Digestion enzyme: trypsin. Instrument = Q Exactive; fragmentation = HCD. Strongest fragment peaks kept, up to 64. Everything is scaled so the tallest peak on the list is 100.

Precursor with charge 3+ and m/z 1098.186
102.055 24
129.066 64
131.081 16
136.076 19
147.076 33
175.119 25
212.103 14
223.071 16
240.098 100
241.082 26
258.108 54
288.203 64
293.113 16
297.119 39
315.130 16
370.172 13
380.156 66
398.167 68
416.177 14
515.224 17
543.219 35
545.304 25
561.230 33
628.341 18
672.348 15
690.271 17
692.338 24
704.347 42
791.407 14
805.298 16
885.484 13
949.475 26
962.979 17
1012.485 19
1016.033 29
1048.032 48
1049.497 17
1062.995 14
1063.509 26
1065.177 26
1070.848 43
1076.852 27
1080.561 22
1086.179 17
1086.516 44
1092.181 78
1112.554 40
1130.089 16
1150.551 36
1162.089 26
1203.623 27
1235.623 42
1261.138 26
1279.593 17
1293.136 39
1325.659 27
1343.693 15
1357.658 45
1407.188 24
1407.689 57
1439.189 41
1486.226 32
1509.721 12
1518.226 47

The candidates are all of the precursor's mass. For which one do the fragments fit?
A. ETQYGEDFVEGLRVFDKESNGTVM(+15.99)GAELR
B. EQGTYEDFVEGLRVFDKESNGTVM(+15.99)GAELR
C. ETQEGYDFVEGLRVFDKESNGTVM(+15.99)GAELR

B

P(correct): 0.99
Peak assignments: y1 (175.12), y2 (288.20), y5 (545.30), y6 (692.34), y7 (791.41), y9 (949.48), y11 (1150.55), y12 (1279.59), y13 (1407.69), y13^2+ (704.35), y17^2+ (962.98), y19^2+ (1048.03), y20^2+ (1112.55), y21^2+ (1162.09), y22^2+ (1235.62), y23^2+ (1293.14), y24^2+ (1357.66), y25^2+ (1439.19), y27^2+ (1518.23), y27^3+ (1012.49), b2 (258.11), b3 (315.13), b4 (416.18), y6-CH4SO (628.34), y9-CH4SO (885.48), y13-CH4SO (1343.69), y13-CH4SO^2+ (672.35), y19-CH4SO^2+ (1016.03), y20-CH4SO^2+ (1080.56), y21-CH4SO^2+ (1130.09), y22-CH4SO^2+ (1203.62), y23-CH4SO^2+ (1261.14), y24-CH4SO^2+ (1325.66), y25-CH4SO^2+ (1407.19), y27-CH4SO^2+ (1486.23), y27-NH3^2+ (1509.72), b2-H2O (240.10), b2-NH3 (241.08), b3-H2O (297.12), b4-H2O (398.17), b5-H2O (561.23), b6-H2O (690.27), b7-H2O (805.30), b18-H2O^2+ (1063.00), a1 (102.06), precursor-CH4SO^3+ (1076.85), precursor-H2O^3+ (1092.18), internal GA (129.07), internal YE (293.11), immonium Y (136.08)